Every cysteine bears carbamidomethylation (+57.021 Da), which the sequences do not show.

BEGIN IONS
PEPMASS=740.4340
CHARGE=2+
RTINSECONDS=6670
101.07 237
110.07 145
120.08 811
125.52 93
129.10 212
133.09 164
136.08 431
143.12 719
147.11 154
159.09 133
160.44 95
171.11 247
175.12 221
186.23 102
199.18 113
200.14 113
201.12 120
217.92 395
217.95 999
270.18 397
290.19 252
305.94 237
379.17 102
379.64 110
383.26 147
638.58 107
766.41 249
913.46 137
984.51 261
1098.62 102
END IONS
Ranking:
  GLVLIAFSQYLQK - 0.99
PTMs: none
Chemical formula: C71H114N16O18
Calculated mass: 1478.8497 Da
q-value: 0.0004
Order taken from the database: G1-L2, S8-Q12
Fragment assignments: imm Q at 101.07; imm F at 120.08; y1-H2O at 129.10; imm Y at 136.08; a2 at 143.12; y1 at 147.11; b2 at 171.11; b3 at 270.18; b4 at 383.26; y6 at 766.41; y7 at 913.46; y8 at 984.51

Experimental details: The sample is from Mus musculus. The study compares four protocols for enriching extracellular matrix proteins from mouse back skin (compartmental enrichment, chemical decellularization, enzymatic decellularization with phospholipase A2, and detergent solubility profiling) against total skin lysates. Each protocol yields several sequential extraction-buffer fractions plus an insoluble pellet, all analysed by proteomics. Three mice were processed in parallel with all protocols. Sample details: material: back skin; extract: enzymatic decellularization (phospholipase A2). Enzymatic digestion was performed using trypsin. Note that the instrument was Q Exactive HF.